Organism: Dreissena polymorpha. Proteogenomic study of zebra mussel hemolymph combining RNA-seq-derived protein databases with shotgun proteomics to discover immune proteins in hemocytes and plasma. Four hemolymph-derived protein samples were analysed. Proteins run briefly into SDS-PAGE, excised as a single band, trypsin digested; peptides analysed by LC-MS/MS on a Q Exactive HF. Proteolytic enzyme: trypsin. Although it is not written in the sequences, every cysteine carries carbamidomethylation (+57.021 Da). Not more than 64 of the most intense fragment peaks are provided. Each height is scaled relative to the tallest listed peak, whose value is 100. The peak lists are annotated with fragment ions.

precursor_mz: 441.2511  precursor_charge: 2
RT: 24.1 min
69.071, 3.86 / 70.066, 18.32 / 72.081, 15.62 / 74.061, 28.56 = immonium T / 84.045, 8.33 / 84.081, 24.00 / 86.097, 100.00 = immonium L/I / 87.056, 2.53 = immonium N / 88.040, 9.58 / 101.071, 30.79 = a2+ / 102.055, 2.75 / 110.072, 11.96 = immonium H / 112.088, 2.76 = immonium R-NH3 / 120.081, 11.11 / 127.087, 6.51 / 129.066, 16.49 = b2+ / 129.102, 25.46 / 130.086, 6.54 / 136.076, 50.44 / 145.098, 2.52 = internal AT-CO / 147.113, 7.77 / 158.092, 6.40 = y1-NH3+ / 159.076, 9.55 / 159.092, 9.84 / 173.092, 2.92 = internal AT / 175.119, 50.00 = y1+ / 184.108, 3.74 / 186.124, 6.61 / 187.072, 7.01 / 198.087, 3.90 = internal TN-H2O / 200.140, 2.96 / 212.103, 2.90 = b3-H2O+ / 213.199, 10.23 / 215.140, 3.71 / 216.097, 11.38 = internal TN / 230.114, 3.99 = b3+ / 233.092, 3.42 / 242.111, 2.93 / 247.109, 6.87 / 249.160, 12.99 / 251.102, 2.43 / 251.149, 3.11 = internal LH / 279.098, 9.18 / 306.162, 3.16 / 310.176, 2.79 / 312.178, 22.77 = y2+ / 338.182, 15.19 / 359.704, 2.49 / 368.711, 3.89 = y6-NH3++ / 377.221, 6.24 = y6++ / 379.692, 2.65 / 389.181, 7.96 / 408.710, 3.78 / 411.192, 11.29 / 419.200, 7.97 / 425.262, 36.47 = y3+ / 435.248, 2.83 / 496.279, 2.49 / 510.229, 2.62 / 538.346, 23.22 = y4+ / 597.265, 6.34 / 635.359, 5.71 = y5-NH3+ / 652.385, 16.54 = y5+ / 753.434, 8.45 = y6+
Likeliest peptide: GATNLLHR (confident, 99%)
Modifications: none
Chemical formula: C37H64N14O11
Calculated monoisotopic mass: 880.4879 Da
Share of listed intensity explained: 53%
Backbone bonds with an ion: 6 of 7
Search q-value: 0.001
Observed mass: 880.488 Da
Residues whose order the peaks leave open: G1-A2